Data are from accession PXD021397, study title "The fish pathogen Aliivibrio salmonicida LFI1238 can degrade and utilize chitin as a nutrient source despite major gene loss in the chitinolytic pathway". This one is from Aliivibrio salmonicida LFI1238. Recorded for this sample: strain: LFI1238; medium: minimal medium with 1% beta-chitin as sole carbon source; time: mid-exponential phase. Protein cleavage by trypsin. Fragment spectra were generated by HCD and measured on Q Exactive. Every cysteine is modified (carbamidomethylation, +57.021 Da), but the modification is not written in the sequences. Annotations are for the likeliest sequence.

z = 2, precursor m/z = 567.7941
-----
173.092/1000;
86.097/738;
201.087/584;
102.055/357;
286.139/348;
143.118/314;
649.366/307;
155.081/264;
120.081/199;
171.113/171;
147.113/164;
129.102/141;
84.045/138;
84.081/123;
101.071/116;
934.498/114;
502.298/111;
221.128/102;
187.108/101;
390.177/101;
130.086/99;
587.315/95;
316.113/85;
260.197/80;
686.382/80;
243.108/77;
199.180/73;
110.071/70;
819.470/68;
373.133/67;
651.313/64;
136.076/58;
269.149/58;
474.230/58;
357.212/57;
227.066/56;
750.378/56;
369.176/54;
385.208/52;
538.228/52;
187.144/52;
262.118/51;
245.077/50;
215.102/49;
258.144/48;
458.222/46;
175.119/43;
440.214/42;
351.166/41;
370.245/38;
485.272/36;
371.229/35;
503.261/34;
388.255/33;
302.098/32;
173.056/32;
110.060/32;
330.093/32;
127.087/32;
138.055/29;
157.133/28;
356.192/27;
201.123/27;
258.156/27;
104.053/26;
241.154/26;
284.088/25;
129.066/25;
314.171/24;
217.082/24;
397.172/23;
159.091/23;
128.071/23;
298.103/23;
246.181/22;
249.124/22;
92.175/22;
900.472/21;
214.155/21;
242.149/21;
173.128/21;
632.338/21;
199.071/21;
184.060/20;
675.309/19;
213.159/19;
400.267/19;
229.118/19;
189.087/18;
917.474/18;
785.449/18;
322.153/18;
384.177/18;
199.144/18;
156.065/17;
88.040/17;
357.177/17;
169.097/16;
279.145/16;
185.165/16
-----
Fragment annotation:
147.113: y1 +K
260.197: y2 +I
388.255: y3 +Q
502.298: y4 +N
649.366: y5 +F
819.470: y7 +GI
934.498: y8 +D
201.087: b2 +AE
316.113: b3 +D
373.133: b4 +G
129.102: y1-18
130.086: y1-17
370.245: y3-18
371.229: y3-17
485.272: y4-17
632.338: y5-17
917.474: y8-17
298.103: b3-18
173.092: a2
173.056: internal DG
214.155: internal QI-28
217.082: internal ED-28
227.066: internal ED-18
242.149: internal QI
243.108: internal NQ
245.077: internal ED
262.118: internal FN
284.088: internal EDG-18
302.098: internal EDG
356.192: internal NQI
390.177: internal FNQ
503.261: internal IFNQ
84.045: Imm-E-18
84.081: Imm-K-17
86.097: Imm-L/I
88.040: Imm-D
101.071: Imm-Q
102.055: Imm-E
120.081: Imm-F
Peptide matches:
1. AEDGIFNQIK (high)
Modifications: none | Elemental formula: C50H79N13O17 | Mass error: +1.7 ppm | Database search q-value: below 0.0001 | Precursor neutral mass: 1133.574 Da | Order not shown by the fragments: A1-E2
Looks chimeric with: GIDVVLSEM[+15.9949]R, charge 2, m/z 567.80; its peaks: b2 171.113, y1 175.119, b3 286.139, y2 322.153, b4 385.208, y4 538.228, y5 651.313, y6 750.378